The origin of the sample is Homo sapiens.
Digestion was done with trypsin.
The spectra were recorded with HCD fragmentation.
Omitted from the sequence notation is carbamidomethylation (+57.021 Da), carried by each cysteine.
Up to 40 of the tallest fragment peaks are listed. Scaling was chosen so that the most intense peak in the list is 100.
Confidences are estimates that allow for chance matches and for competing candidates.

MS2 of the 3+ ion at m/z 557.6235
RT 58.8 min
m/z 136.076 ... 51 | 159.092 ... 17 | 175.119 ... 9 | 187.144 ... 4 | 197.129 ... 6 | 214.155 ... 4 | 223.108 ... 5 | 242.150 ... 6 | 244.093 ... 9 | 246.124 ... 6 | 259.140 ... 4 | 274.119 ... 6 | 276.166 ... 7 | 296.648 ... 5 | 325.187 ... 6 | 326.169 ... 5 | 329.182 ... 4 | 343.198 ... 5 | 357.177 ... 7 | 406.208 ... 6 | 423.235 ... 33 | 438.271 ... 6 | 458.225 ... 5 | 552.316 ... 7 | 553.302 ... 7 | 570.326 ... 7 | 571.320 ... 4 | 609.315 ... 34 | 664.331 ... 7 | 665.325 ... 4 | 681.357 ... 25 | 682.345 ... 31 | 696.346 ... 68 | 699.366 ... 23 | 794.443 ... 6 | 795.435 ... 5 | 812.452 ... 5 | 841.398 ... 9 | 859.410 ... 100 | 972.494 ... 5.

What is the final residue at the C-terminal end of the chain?
That is arginine (R).

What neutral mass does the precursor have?
1669.849 Da, found by subtracting 1.00728 from the m/z and multiplying the difference by 3.

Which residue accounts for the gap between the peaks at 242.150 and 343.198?
Taking the difference yields 101.048, in agreement with threonine (T), residue mass 101.048.

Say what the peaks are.
136.08 (imm Y), 159.09 (imm W), 175.12 (y1), 214.16 (a2), 242.15 (b2), 244.09 (NE internal), 246.12 (SW-CO internal), 259.14 (y2-NH3), 274.12 (SW internal), 276.17 (y2), 296.65 (y4-NH3^2+), 325.19 (b3-H2O), 326.17 (b3-NH3), 329.18 (TLN internal), 343.20 (b3), 357.18 (LNE internal), 406.21 (y3-NH3), 423.24 (y3), 438.27 (b4-H2O), 458.23 (TLNE internal), 552.32 (b5-H2O), 553.30 (b5-NH3), 570.33 (b5), 609.32 (y4), 681.36 (b6-H2O), 682.35 (b6-NH3), 696.35 (y5), 699.37 (b6), 794.44 (b7-H2O), 812.45 (b7), 841.40 (y6-H2O), 859.41 (y6), 972.49 (y7)

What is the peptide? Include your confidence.
QLTLNEIYSWFTR 99%